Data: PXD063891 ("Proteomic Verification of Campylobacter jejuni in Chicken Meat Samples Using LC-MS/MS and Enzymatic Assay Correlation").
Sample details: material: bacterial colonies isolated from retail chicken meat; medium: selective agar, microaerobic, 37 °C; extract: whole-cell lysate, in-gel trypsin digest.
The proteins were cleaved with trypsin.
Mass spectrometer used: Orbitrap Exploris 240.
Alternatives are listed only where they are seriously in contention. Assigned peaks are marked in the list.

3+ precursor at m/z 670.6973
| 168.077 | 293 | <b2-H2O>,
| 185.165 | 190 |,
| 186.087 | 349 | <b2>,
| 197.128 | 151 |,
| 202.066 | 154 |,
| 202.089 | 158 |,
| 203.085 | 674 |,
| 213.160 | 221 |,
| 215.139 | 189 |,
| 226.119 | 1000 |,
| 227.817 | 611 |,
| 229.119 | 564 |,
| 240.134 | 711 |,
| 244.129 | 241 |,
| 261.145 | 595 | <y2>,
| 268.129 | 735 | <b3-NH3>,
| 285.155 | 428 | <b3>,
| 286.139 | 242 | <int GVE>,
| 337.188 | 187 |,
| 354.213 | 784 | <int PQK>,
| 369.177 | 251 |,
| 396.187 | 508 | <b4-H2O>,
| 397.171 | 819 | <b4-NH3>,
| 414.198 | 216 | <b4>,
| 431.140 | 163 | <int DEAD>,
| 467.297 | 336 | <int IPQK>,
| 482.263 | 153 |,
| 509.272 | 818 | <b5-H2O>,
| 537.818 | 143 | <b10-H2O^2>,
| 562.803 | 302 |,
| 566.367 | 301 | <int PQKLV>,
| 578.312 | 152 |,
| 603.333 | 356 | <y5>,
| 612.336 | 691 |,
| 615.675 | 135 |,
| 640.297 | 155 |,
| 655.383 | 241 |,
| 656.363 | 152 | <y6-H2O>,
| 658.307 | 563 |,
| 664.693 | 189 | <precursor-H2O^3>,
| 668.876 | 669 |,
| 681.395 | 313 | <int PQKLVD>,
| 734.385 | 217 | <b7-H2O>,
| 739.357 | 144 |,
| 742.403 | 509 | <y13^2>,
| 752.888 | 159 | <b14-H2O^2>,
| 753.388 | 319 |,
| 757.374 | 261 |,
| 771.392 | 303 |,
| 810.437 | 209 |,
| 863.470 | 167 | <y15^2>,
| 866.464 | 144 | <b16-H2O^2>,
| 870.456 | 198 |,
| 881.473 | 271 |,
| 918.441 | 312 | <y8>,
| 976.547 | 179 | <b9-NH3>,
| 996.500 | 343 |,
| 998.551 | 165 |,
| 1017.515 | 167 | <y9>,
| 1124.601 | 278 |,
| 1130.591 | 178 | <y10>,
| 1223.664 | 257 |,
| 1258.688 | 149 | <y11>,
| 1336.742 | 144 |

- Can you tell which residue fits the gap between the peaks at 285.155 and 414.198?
  gap=129.043; residue=glutamate (E); residue mass=129.043

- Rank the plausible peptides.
  QGVEIPQKLVDEADKVIE
Confidence: near certain